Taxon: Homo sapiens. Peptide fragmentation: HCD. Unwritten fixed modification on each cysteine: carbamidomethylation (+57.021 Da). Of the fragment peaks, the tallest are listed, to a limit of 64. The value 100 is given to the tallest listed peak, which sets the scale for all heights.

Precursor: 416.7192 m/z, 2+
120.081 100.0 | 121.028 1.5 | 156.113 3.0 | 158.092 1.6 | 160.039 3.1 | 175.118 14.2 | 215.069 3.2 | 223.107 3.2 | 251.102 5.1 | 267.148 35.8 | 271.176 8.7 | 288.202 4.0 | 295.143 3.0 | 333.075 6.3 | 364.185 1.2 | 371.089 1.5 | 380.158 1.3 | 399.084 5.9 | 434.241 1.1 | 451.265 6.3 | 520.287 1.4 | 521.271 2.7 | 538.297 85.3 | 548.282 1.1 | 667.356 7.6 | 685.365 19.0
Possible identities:
  FFSYLR	0.99
Mods: none
Chemical formula: C42H57N9O9
Calculated monoisotopic mass: 831.4279 Da
Share of listed intensity explained: 92%
Precursor neutral mass: 831.424 Da
Assignments: 120.081 is Imm-F | 538.297 is y4 | 267.148 is a2 | 685.365 is y5 | 175.118 is y1 | 271.176 is y2-NH3 | 667.356 is y5-H2O | 451.265 is y3 | 251.102 is int SY | 288.202 is y2 | 223.107 is int SY-CO | 295.143 is b2 | 521.271 is y4-NH3 | 158.092 is y1-NH3 | 520.287 is y4-H2O | 364.185 is int SYL | 434.241 is y3-NH3